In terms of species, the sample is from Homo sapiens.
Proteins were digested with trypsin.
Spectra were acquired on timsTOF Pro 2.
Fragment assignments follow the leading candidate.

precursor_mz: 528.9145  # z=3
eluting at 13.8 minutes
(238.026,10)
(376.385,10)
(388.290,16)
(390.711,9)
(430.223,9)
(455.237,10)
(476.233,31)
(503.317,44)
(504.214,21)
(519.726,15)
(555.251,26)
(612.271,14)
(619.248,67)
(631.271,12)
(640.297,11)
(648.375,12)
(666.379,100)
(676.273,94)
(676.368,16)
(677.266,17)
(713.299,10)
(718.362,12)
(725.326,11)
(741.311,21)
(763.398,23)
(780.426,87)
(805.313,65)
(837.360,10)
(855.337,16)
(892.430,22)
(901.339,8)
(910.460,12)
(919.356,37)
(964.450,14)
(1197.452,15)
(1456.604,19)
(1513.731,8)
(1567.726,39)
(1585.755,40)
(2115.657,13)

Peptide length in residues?
The peptide has 13 residues.

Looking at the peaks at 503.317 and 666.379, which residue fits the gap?
Gap 163.062: tyrosine (Y), residue mass 163.063.

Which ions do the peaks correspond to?
y3+ = 388.290 | y4+ = 503.317 | y5+ = 666.379 | y6+ = 780.426 | y6++ = 390.711 | y7++ = 455.237 | b5+ = 619.248 | b6+ = 676.273 | b7+ = 805.313 | b8+ = 919.356 | b10+ = 1197.452 | y5-H2O+ = 648.375 | y6-NH3+ = 763.398 | y7-NH3+ = 892.430 | b5-CH4SO+ = 555.251 | b6-CH4SO+ = 612.271 | b7-CH4SO+ = 741.311 | b8-H2O+ = 901.339

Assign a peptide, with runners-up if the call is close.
{"M(ox)RAEDGENYDIKK": "99%"}

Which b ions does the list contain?
b5, b6, b7, b8 and b10.

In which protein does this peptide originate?
Tubulin-specific chaperone A (TBCA, O75347), residues 40 to 52.

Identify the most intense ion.
It is y5+ at m/z 666.379: the last 5 residues (YDIKK), charge 1+.

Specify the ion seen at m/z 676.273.
What appears at m/z 676.273 is b6+, namely the first 6 residues (MRAEDG), charge 1+.